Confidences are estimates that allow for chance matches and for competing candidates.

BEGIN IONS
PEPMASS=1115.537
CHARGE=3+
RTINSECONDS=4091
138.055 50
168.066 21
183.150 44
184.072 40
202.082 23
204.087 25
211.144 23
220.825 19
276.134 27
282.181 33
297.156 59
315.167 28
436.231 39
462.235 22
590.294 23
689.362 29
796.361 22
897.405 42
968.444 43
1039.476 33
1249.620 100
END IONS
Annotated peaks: 436.23 y3, 276.13 y4^2+, 796.36 y7, 897.41 y8, 968.44 y9, 1039.48 y10, 1249.62 y12, 202.08 b2, 315.17 b3, 462.24 b4, 590.29 b5, 689.36 b6, 184.07 b2-H2O, 297.16 b3-H2O, 183.15 int(PL-CO), 211.14 int(PL), 282.18 int(PLA)
Sequences that fit:
1) (+57.02)-GSLFQVASLQDC(+57.02)FLQQSEPLAATSTGDFNR, toss-up
Precursor neutral mass: 3343.589 Da

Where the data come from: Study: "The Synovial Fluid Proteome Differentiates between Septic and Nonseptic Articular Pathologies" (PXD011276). Derived from Equus caballus. The study profiles the equine synovial fluid proteome to find protein markers that separate septic from non-septic joint disease, and osteoarthritis from osteochondrosis. Synovial fluid from clinically diagnosed horses and from healthy abattoir joints was compared by label-free quantitative proteomics. The runs here cover the healthy, osteoarthritis and osteochondrosis groups. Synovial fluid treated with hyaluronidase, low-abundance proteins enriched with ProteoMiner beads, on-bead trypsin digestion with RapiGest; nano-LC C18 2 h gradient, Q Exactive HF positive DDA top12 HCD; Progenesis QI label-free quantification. Sample conditions: material: synovial fluid; health: healthy; collection: post mortem, abattoir; extract: ProteoMiner low-abundance protein enrichment, on-bead tryptic digest. Protein digestion was performed with trypsin.